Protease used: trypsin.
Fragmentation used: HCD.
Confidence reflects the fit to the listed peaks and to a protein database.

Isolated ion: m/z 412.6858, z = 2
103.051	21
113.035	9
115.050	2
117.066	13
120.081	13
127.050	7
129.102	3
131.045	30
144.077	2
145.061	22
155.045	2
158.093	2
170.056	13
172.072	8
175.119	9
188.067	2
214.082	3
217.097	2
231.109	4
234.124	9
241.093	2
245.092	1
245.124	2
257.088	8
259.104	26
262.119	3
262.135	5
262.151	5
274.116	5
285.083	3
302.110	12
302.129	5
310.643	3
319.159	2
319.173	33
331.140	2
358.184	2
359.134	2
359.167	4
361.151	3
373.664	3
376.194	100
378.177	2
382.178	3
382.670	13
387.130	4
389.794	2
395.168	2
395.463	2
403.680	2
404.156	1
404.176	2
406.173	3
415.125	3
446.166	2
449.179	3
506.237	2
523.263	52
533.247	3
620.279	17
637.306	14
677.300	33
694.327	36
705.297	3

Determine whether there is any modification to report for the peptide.
Yes, it bears carbamylation on the N-terminus.

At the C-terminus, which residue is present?
Arginine, symbol R.

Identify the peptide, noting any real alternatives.
(carb)-SGNFGGSR
Match probability: 99%
Could also be: none

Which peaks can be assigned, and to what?
y1 at 175.119 | y2 at 262.151 | y3 at 319.173 | y4 at 376.194 | y5 at 523.263 | y5^2 at 262.135 | y6 at 637.306 | y6^2 at 319.159 | y7 at 694.327 | b1 at 131.045 | b2 at 188.067 | b3 at 302.110 | b4 at 449.179 | y1-17 at 158.093 | y2-17 at 245.124 | y4-18 at 358.184 | y4-17 at 359.167 | y5-17 at 506.237 | y6-17 at 620.279 | y6-17^2 at 310.643 | y7-17 at 677.300 | b2-18 at 170.056 | b3-17 at 285.083 | a1 at 103.051 | a3 at 274.116 | precursor-18^2 at 403.680 | precursor-17^2 at 404.176 | int(GG) at 115.050 | int(GS-28) at 117.066 | int(GS-18) at 127.050 | int(GN-28) at 144.077 | int(GS) at 145.061 | int(GN) at 172.072 | int(NF-28) at 234.124 | int(NF) at 262.119 | imm(F) at 120.081

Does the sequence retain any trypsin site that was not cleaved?
No missed sites.

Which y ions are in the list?
y1, y2, y3, y4, y5, y6 and y7.